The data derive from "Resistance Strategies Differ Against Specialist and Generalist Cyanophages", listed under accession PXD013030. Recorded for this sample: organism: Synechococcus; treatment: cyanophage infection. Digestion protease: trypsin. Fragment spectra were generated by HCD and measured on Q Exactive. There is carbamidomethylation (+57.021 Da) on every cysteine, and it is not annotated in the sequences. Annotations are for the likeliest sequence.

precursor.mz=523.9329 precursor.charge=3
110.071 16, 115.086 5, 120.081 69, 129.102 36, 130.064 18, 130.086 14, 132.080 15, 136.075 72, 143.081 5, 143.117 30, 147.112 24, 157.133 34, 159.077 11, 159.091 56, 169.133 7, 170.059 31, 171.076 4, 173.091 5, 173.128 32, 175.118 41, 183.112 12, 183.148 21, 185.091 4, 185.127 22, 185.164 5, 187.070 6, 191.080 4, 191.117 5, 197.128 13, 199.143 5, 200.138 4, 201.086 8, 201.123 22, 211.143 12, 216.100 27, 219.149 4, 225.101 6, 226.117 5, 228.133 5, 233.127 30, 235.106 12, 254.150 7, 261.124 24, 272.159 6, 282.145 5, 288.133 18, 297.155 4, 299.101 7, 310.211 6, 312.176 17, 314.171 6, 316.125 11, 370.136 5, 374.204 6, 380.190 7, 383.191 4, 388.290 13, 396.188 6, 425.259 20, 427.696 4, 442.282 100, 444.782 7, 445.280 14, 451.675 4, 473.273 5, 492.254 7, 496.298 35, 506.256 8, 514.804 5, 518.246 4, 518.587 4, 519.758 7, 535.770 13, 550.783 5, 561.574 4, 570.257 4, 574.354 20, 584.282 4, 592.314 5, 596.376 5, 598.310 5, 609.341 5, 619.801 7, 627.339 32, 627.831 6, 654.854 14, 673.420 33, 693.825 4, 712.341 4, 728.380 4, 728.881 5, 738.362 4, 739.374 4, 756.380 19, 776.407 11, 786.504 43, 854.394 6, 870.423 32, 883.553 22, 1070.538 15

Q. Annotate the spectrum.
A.
* 175.118 = y_1
* 312.176 = y_2
* 425.259 = y_3
* 496.298 = y_4
* 627.339 = y_5
* 314.171 = y_5^2
* 756.380 = y_6
* 870.423 = y_7
* 492.254 = y_8^2
* 1070.538 = y_9
* 535.770 = y_9^2
* 592.314 = y_10^2
* 627.831 = y_11^2
* 316.125 = b_2
* 738.362 = y_6-H2O
* 288.133 = a_2
* 254.150 = int ALS-H2O
* 272.159 = int ALS
* 110.071 = immonium H
* 159.091 = immonium W

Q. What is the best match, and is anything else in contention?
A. WEALSLNEMALHR (prob. 99%)

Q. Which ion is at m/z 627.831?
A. m/z 627.831 = y_11^2; the last 11 residues (ALSLNEMALHR), charge 2+.

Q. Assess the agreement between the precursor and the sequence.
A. Theoretical m/z = 523.9329, thus error = 0.0 ppm.